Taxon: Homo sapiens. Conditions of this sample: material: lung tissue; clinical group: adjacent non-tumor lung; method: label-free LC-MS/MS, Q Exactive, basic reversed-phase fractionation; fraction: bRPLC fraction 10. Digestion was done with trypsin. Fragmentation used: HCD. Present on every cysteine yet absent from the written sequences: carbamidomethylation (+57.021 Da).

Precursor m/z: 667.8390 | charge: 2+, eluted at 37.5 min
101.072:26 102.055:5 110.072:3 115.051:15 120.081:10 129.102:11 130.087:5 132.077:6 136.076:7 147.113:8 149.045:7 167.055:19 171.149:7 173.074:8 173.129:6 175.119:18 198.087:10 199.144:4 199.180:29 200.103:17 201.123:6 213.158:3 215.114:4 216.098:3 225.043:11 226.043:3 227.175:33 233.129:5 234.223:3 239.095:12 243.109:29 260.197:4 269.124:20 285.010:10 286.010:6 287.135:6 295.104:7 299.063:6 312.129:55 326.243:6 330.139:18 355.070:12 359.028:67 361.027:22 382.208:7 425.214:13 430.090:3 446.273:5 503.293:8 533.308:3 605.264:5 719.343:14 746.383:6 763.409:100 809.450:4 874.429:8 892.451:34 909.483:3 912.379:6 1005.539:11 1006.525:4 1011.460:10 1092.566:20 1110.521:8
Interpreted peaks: 101.072: Q immonium, 102.055: E immonium, 115.051: b1, 136.076: Y immonium, 173.129: int. SL-CO, 175.119: y1, 198.087: int. QS-H2O, 201.123: int. SL, 215.114: a2, 216.098: int. QS, 243.109: b2, 312.129: b3-H2O, 330.139: b3, 382.208: y7++, 425.214: b4-H2O, 446.273: y4, 503.293: y5, 746.383: y7-NH3, 763.409: y7, 892.451: y8, 1005.539: y9, 1092.566: y10
Call: [Carbamyl]-AQSLEPYGTGLR [secure]
Mass error: +0.6 ppm
Matched intensity: 48%
Species: Homo sapiens
Measured neutral mass: 1333.663 Da
Order taken from the database: P6-Y7, T9-L11